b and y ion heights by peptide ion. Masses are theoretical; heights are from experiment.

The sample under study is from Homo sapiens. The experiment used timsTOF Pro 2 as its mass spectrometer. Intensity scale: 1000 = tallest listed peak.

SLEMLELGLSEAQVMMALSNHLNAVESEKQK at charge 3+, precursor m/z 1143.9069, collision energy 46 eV
(330.17,149) (b3); (461.21,1000) (b4); (574.29,433) (b5); (703.33,403) (b6); (748.38,492) (y6); (873.44,179) (b8); (986.52,403) (b9); (1114.56,522) (y20(2+))
(1145.62,448) (y10); (1179.08,627) (y21(2+)); (1222.60,358) (y22(2+)); (1279.14,806) (y23(2+)); (1307.65,776) (y24(2+)); (1364.19,149) (y25(2+)); (1396.72,373) (y12); (1428.72,880) (y26(2+))
(1485.26,149) (y27(2+)); (1550.78,328) (y28(2+))

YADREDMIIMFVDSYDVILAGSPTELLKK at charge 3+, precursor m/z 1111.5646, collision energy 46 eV
(275.21,1000) (y2); (501.38,150) (y4); (619.78,663) (b10(2+)); (630.42,475) (y5); (635.39,700) (y12(2+)); (684.93,337) (y13(2+)); (750.31,413) (b6); (823.97,300) (y15(2+))
(828.52,125) (y7); (843.88,275) (b14(2+)); (915.55,312) (y8); (972.57,350) (y9); (982.92,337) (b16(2+)); (1032.46,850) (b17(2+)); (1043.61,125) (y10); (1089.00,525) (b18(2+))
(1107.51,438) (b9); (1156.69,125) (y11); (1238.55,125) (b10); (1269.78,137) (y12); (1385.62,587) (b11); (1483.87,125) (y14); (1484.69,125) (b12); (1529.74,300) (b27(2+))

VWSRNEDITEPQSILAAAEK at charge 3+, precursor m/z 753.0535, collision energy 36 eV
(347.19,224) (y3); (401.74,282) (y8(2+)); (418.23,231) (y4); (444.20,147) (b7(2+)); (489.27,289) (y5); (500.75,494) (b8(2+)); (514.29,1000) (y10(2+)); (551.27,263) (b9(2+))
(602.35,506) (y6); (615.79,551) (b10(2+)); (715.43,192) (y7); (743.39,301) (y14(2+)); (772.37,173) (b6); (802.47,410) (y8); (887.40,308) (b7); (955.98,295) (b17(2+))
(986.50,64) (y18(2+)); (1000.48,205) (b8); (1027.58,410) (y10); (1101.53,147) (b9); (1156.62,179) (y11); (1230.57,378) (b10)

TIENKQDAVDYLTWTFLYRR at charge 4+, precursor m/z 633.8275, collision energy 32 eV
(331.22,118) (y2); (357.69,612) (b6(2+)); (428.25,553) (y6(2+)); (458.22,435) (b4); (500.26,412) (b9(2+)); (521.29,765) (y7(2+)); (571.81,718) (y8(2+)); (628.35,341) (y9(2+))
(709.88,882) (y10(2+)); (754.44,447) (y5); (767.40,1000) (y11(2+)); (816.93,118) (y12(2+)); (829.41,706) (b7); (852.45,376) (y13(2+)); (900.44,118) (b8); (909.96,847) (y14(2+))
(973.99,341) (y15(2+))

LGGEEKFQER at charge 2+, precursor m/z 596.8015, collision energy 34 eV
(228.13,189) (b3); (304.16,320) (y2); (357.18,194) (b4); (432.22,266) (y3); (486.22,243) (b5); (579.29,1000) (y4); (614.31,239) (b6); (707.38,514) (y5)
(836.43,50) (y6); (965.47,261) (y7); (1018.48,104) (b9); (1022.49,225) (y8); (1079.51,180) (y9)

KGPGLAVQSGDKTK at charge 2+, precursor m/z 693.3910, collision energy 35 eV
(248.16,1000) (y2); (376.26,387) (y3); (453.28,161) (b5); (491.28,742) (y4); (548.30,952) (y5); (623.39,177) (b7); (635.34,194) (y6); (763.39,339) (y7)
(838.48,194) (b9); (862.46,177) (y8); (895.50,919) (b10); (933.50,371) (y9); (1010.53,597) (b11); (1046.58,355) (y10); (1103.61,177) (y11); (1138.62,726) (b12)
(1239.67,210) (b13)

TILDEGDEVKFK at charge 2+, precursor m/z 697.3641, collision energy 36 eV
(215.14,1000) (b2); (443.25,912) (b4); (629.31,351) (b6); (822.44,193) (y7); (951.48,193) (y8); (1066.51,404) (y9); (1179.59,421) (y10)

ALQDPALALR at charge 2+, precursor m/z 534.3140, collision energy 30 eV
(288.20,478) (y2); (313.19,315) (b3); (359.24,565) (y3); (472.32,511) (y4); (525.27,217) (b5); (543.36,859) (y5); (596.30,109) (b6); (640.41,1000) (y6)
(755.44,109) (y7); (883.50,293) (y8)

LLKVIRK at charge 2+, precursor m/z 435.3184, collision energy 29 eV
(303.21,230) (y2); (416.30,235) (y3); (454.34,99) (b4); (515.37,469) (y4); (643.46,1000) (y5); (723.52,49) (b6); (756.55,95) (y6)

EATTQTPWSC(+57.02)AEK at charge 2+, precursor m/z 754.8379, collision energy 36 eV
(276.16,460) (y2); (302.13,670) (b3); (347.19,780) (y3); (403.18,780) (b4); (507.22,1000) (y4); (531.24,450) (b5); (594.26,350) (y5); (632.29,110) (b6)
(780.33,430) (y6); (877.39,760) (y7); (915.42,100) (b8); (978.43,720) (y8); (1106.49,280) (y9); (1207.54,440) (y10); (1308.59,230) (y11); (1362.56,130) (b12)

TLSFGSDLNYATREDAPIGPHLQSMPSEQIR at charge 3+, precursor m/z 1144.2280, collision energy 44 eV
(288.20,979) (y2); (416.26,208) (y3); (506.26,1000) (b5); (729.39,479) (y6); (880.96,562) (y16(2+)); (1242.61,750) (b23(2+)); (1305.64,458) (y23(2+)); (1351.65,458) (b25(2+))
(1419.70,458) (y25(2+))